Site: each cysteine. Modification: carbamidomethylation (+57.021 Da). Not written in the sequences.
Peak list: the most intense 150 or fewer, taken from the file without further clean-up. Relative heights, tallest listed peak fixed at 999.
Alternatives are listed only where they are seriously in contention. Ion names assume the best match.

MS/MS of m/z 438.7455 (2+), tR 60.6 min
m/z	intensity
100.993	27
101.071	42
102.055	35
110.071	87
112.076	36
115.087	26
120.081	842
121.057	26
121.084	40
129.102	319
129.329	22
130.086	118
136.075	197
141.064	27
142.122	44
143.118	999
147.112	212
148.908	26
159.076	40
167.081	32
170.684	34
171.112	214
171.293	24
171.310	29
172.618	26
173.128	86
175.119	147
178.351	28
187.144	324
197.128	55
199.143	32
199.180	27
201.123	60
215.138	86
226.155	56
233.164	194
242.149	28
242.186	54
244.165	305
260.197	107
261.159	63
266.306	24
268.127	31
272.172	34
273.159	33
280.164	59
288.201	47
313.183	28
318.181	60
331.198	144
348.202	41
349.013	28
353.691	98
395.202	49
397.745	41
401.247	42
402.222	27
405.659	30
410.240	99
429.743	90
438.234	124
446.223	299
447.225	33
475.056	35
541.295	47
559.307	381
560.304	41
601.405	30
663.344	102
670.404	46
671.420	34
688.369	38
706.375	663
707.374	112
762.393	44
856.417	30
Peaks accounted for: 147.112: y1 +K | 244.165: y2 +P | 331.198: y3 +S | 446.223: y4 +D | 559.307: y5 +L | 706.375: y6 +F | 353.691: y6++ | 171.112: b2 +GL | 318.181: b3 +F | 129.102: y1-H2O | 130.086: y1-NH3 | 226.155: y2-H2O | 313.183: y3-H2O | 541.295: y5-H2O | 688.369: y6-H2O | 143.118: a2 | 429.743: parent-H2O++ | 233.164: internal-LF-CO | 261.159: internal-LF | 120.081: imm. F | 121.084: imm. F iso1 | 447.225: y4 iso1 | 707.374: y6 iso1
Interpretation: GLFLDSPK
Chance of being right: 99%
Formula: C41H65N9O12; Error: +1.3 ppm; Bonds covered: 6 of 7; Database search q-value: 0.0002; Order not fixed by the main ion series: G1-L2

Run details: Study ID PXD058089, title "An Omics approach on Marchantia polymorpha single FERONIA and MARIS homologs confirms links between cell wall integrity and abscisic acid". Organism(s): Marchantia polymorpha. The sample: run type: fraction series; material: thallus with rhizoids; pooled conditions: Tak-1, Tak-2, Mpfer-1, Mpmri-1; extract: strong cation exchange fractionation; fraction: SCX fraction 8. Protease for the digest: trypsin. Tandem mass spectra were obtained on Q Exactive Plus by means of HCD fragmentation.